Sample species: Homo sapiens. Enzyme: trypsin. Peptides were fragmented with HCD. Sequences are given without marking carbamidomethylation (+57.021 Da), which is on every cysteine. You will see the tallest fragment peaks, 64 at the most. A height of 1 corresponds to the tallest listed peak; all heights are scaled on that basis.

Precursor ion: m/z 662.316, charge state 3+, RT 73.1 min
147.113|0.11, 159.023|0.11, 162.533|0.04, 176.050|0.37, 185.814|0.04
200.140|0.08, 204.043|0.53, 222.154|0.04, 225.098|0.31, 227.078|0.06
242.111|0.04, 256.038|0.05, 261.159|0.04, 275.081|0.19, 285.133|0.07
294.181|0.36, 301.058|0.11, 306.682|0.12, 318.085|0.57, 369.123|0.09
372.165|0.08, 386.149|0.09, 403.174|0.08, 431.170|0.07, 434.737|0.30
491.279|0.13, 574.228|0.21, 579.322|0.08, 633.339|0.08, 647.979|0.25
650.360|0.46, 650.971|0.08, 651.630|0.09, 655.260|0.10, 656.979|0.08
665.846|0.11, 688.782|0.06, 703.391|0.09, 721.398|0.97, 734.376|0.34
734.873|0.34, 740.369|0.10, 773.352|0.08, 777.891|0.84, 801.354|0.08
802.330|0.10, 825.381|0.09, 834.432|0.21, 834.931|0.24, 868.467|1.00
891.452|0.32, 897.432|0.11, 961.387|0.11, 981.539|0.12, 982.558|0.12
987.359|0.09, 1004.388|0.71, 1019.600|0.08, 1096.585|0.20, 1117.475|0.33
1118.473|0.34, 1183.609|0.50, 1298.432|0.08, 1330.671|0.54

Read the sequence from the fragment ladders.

Charge 3+ and m/z 662.316 put the neutral mass of the precursor at 1983.926 Da.

y series, C-terminal residue first, counted from water plus a proton (19.018):
y1 147.113: +128.095 = K
y2 294.181: +147.068 = F
y4 579.322: +285.141 = a gap consistent with E + R, or V + W
y5 650.360: +71.038 = A
y6 721.398: +71.038 = A
y7 868.467: +147.069 = F
y8 981.539: +113.072 = L/I
y9 1096.585: +115.046 = D
y10 1183.609: +87.024 = S
y11 1330.671: +147.062 = F
Difference between MH+ and the last y ion: 654.26 = an open gap

From a start of one proton (1.007), the b ions read from the N-terminal end:
b1 204.043: +203.036 = C(+57.02) with the terminal +43.01
b2 318.085: +114.042 = N
b3 431.170: +113.085 = L/I
b5 655.260: +224.090 = a gap consistent with H + S
b6 802.330: +147.070 = F
b8 1004.388: +202.058 = a gap consistent with A + M, or D + S
b9 1117.475: +113.087 = L/I

Together the steps give (carb)-CNL[224.090]FSDLFAA[285.141]FK, with each open stretch written as its mass. L stands for leucine or isoleucine, which have the same mass.

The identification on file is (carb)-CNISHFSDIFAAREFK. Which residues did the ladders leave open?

SH weighs 224.091, for the gap of 224.090.
RE weighs 285.144, for the gap of 285.141.
Calculated mass 1983.926 Da; observed 1983.926 Da.

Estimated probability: 99%
Fragment ions: y7+ 868.467, y6+ 721.398, y13++ 777.891, b8+ 1004.388, b2+ 318.085, y11+ 1330.671, b1+ 204.043, y10+ 1183.609, y5+ 650.360, a1+ 176.050, y2+ 294.181, y12++ isotope 734.873, b9+ isotope 1118.473, y12++ 734.376, b9+ 1117.475, y15++ 891.452, int SH 225.098, y7++ 434.737, y14++ isotope 834.931, y14++ 834.432, y9+ 1096.585, y8++ 491.279, y8+ 981.539, y11++ 665.846, b2-NH3+ 301.058, y1+ 147.113, b6+ 802.330, b5+ 655.260, y6-H2O+ 703.391, b8-NH3+ 987.359, a3+ 403.174, y4+ 579.322, int SHF 372.165, y5-NH3+ 633.339, b13-NH3++ 773.352, b3+ 431.170, int HF 285.133, int IF 261.159